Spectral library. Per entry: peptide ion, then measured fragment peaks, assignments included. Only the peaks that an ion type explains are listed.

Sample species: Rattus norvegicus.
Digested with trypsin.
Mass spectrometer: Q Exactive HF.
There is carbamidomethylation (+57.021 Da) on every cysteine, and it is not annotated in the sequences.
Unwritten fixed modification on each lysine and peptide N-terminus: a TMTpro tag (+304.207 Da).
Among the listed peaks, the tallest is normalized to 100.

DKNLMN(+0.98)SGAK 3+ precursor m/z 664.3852
(305.215,27) "intact tag"
(420.242,14) "b1"
(451.320,27) "y1"
(579.379,11) "y3"
(666.411,64) "y4"
(781.438,38) "y5"
(912.478,16) "y6"
(966.586,19) "b3"
(1051.675,16) "a4"
(1079.671,28) "b4"
(1210.712,22) "b5"
(1325.738,51) "b6"
(1412.770,9) "b7"
(1571.909,9) "y9"
(1991.138,100) "prec"
Confidence in the match: high